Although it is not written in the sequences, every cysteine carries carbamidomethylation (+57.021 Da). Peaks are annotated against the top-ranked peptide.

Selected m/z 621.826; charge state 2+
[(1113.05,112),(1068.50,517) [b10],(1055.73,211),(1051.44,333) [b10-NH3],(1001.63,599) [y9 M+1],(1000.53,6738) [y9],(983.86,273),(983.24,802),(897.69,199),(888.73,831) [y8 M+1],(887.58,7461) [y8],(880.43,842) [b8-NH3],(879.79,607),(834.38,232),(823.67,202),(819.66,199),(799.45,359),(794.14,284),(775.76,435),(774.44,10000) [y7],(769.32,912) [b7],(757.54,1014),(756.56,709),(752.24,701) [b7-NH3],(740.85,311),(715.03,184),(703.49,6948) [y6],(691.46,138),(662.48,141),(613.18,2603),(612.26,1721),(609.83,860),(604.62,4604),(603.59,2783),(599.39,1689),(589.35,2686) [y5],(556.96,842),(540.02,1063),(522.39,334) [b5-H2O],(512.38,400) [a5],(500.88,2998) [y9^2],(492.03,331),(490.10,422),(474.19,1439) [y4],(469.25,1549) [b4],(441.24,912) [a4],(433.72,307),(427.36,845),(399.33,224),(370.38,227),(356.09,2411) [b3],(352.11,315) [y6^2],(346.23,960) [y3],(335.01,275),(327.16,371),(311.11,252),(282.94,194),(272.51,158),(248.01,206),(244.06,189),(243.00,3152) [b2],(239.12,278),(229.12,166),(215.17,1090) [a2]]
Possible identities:
1. VE(+14.02)IIANDQGNR [75%]
2. VE(+14.02)ILANDQGNR [15%]

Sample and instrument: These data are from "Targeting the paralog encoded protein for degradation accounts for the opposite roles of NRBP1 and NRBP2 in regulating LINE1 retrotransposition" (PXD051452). Taxonomy: Homo sapiens. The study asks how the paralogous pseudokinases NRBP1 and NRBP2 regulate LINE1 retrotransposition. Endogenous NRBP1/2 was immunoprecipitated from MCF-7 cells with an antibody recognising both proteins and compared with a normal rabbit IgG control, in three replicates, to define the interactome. Recorded for this sample: strain: MCF-7; material: cells; extract: immunoprecipitate, in-gel trypsin digest. Proteins were subjected to digestion with trypsin. MS2 resolution: low (0.5 m/z tolerance).